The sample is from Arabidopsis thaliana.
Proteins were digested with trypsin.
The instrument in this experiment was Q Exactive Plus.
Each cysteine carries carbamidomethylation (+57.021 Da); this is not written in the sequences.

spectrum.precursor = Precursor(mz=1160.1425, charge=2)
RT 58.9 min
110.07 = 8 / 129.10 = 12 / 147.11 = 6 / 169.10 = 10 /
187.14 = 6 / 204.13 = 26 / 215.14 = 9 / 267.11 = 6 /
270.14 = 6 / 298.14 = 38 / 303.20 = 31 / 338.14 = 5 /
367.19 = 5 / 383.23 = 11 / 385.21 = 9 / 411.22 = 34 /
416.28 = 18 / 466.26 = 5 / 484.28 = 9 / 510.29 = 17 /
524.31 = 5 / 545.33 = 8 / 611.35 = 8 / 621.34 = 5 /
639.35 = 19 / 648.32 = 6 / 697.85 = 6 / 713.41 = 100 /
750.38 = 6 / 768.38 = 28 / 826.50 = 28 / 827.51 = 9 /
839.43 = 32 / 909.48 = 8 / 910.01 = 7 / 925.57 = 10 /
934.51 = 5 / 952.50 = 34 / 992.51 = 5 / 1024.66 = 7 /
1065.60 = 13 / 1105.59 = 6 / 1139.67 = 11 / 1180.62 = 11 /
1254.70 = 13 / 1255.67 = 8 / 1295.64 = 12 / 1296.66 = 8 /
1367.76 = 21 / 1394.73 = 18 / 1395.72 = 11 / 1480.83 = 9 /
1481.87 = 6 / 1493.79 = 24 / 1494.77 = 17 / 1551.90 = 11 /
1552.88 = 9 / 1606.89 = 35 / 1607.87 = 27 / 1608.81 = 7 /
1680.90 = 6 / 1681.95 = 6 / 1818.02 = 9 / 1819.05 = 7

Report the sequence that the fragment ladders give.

The precursor has m/z 1160.1425 and charge 2+, which gives a neutral mass of 2318.270 Da.

y ions in order from the C-terminus, measured from water plus a proton (19.018):
y1 147.11: +128.09 = K
y2 204.13: +57.02 = G
y3 303.20: +99.07 = V
y4 416.28: +113.08 = L/I
y5 545.33: +129.05 = E
y7 713.41: +168.08 = a gap that could be A + P
y8 826.50: +113.09 = L/I
y9 925.57: +99.07 = V
y10 1024.66: +99.09 = V
y11 1139.67: +115.01 = D
y12 1254.70: +115.03 = D
y? 1551.90: +297.20 = a gap of unknown composition
y? 1818.02: +266.12 = a gap that could be E + H
Beyond the last y ion, up to the whole peptide (MH+): 501.26 = a gap of unknown composition

b ions: N-terminus first, starting mass one proton (1.007):
b2 215.14: +214.13 = a gap that could be L/I + T
b? 639.35: +424.21 = a gap of unknown composition
b? 768.38: +129.03 = E
b? 839.43: +71.05 = A
b? 952.50: +113.07 = L/I
b? 1065.60: +113.10 = L/I
b? 1180.62: +115.02 = D
b? 1295.64: +115.02 = D
b? 1493.79: +198.15 = tentatively V + V
b? 1606.89: +113.10 = L/I

The complement of y 1818.02 lies 287.12 from b 215.14: a gap that could be M + R, or T + W
The complement of y 1818.02 lies 137.09 from b 639.35: H

Together the steps give <214.13><287.12>HEALLDDVVL<168.08>ELVGK, with each open stretch written as its mass. Each L may be isoleucine.

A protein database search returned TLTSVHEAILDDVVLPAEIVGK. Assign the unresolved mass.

214.13 Da is TL, whose residues add up to 214.132.
287.12 Da is TSV, whose residues add up to 287.148.
168.08 Da is PA, whose residues add up to 168.090.
Peptide mass: 2318.273 Da (calculated).

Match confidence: high
Matched peaks: y1 = 147.11 | y2 = 204.13 | y3 = 303.20 | y4 = 416.28 | y5 = 545.33 | y7 = 713.41 | y8 = 826.50 | y9 = 925.57 | y10 = 1024.66 | y11 = 1139.67 | y12 = 1254.70 | y13 = 1367.76 | y15 = 1551.90 | y17 = 1818.02 | b2 = 215.14 | b6 = 639.35 | b7 = 768.38 | b8 = 839.43 | b9 = 952.50 | b10 = 1065.60 | b11 = 1180.62 | b12 = 1295.64 | b12(2+) = 648.32 | b13 = 1394.73 | b13(2+) = 697.85 | b14 = 1493.79 | b15 = 1606.89 | y1-18 = 129.10 | b4-18 = 385.21 | b5-18 = 484.28 | b6-18 = 621.34 | b7-18 = 750.38 | b9-18 = 934.51 | a2 = 187.14 | int(PA) = 169.10 | int(HE) = 267.11 | int(PAE) = 298.14 | int(HEA) = 338.14 | int(LPAE) = 411.22 | int(PAEIV) = 510.29 | immonium H = 110.07